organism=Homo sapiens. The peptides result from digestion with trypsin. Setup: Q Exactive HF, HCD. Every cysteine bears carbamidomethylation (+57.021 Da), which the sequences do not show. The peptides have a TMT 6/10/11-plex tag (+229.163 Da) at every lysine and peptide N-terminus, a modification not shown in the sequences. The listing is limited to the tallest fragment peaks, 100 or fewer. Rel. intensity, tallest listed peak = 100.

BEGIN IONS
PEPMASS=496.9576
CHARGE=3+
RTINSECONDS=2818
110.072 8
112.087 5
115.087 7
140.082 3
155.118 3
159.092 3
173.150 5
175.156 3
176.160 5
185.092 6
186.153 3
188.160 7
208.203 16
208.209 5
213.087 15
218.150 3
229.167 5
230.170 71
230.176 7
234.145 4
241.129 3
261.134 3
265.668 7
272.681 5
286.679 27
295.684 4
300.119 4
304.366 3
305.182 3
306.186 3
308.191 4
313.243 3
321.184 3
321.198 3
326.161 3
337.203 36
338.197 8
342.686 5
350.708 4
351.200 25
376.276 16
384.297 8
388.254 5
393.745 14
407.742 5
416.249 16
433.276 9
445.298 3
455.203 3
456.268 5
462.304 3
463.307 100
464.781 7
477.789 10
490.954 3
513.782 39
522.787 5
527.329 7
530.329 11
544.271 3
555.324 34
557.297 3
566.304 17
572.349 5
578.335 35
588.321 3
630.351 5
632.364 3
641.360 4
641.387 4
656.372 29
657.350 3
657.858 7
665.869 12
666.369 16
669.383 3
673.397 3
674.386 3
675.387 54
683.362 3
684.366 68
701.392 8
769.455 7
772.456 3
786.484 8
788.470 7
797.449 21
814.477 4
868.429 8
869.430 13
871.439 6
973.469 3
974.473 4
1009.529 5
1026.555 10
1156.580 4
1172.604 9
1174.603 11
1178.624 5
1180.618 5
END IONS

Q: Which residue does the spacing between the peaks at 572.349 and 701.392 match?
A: Gap of 129.043 observed, consistent with residue mass 129.043 for glutamate (E).

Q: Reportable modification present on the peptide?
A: No, there is none to report.

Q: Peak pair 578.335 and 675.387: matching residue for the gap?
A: Spacing 97.052 -> proline (P), residue mass 97.053.

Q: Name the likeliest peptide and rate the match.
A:
1. WRELPDSK - 0.99

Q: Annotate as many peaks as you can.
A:
y2: 463.307
cleaved tag: 230.170
b3-NH3: 684.366
y4: 675.387
b6 2+: 513.782
y3: 578.335
b2-NH3: 555.324
b2 2+: 286.679
b3 2+: 351.200
b4-NH3: 797.449
y1: 376.276
b1: 416.249
int(PD): 213.087
b6: 1026.555
b3: 701.392
y4 2+: 338.197
a4: 786.484
y5: 788.470
int(PD-CO): 185.092
b5 2+: 456.268
b3-NH3 2+: 342.686
a1: 388.254
b2: 572.349
b6-NH3: 1009.529
Imm-R-NH3: 112.087
b4 2+: 407.742
b4: 814.477
int(PDS): 300.119
y2-H2O: 445.298
a3: 673.397
Imm-W: 159.092
precursor-H2O 3+: 490.954
b7 2+: 557.297

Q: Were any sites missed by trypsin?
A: Missed after R2; count 1.

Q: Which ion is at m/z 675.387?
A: The peak at m/z 675.387 is y4: the last 4 residues (PDSK), charge 1+.

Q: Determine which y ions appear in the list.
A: y1, y2, y3, y4 and y5.